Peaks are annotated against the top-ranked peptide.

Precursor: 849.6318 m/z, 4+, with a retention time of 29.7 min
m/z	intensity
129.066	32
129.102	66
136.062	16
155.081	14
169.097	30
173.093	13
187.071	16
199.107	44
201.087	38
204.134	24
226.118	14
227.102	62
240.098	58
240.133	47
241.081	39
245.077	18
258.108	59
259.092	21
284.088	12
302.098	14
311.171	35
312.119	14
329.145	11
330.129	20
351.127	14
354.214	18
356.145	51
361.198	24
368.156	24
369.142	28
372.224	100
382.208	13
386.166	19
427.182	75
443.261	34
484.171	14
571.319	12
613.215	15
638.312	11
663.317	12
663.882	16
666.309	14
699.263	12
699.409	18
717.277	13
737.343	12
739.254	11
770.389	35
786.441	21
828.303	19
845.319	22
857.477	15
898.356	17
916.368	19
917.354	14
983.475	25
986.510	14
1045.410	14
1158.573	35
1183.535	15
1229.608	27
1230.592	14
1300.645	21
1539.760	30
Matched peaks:
mz,ion
204.134,y2
372.224,y4
443.261,y5
571.319,y6
699.409,y7
786.441,y8
857.477,y9
986.510,y10
1158.573,y12
1229.608,y13
1300.645,y14
1539.760,y17
770.389,y17^2
983.475,y21^2
386.166,b4
717.277,b7
845.319,b9
916.368,b10
1045.410,b11
129.102,y1-H2O
354.214,y4-H2O
240.098,b3-NH3
368.156,b4-H2O
369.142,b4-NH3
484.171,b5-NH3
613.215,b6-NH3
699.263,b7-H2O
828.303,b9-NH3
898.356,b10-H2O
129.066,int(AG)
169.097,int(AP)
173.093,int(AE-CO)
187.071,int(GE)
199.107,int(PE-CO)
201.087,int(AE)
226.118,int(QP)
227.102,int(PE)
240.133,int(APA)
241.081,int(EE-H2O)
245.077,int(ED)
258.108,int(EQ)
259.092,int(EE)
284.088,int(GED-H2O)
302.098,int(GED)
311.171,int(APAA)
312.119,int(EEA-H2O)
329.145,int(AEQ)
330.129,int(EEA)
356.145,int(PEE)
382.208,int(PAAAA)
427.182,int(PEEA)
Leading candidate: QAGEDESGAAEQEQPEEAPAAAAGDEASKQAPAGK 99%
PTMs: none; Molecular formula: C137H215N41O60; Error: -1.5 ppm; Bond coverage: 18 of 34; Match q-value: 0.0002; Precursor neutral mass: 3394.498 Da; Order not fixed by the main ion series: Q1-E4, D5-S7, G8-A9, Q12-Q14, P15-A18, P19-A21, G24-D25, P32-A33, G34-K35

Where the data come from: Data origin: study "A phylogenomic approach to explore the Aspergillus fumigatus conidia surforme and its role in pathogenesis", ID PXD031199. The sample: material: conidial surface peptides (trypsin shaving); medium: potato dextrose agar. The peptides come from proteins digested with trypsin. Mass spectrometer: Q Exactive HF.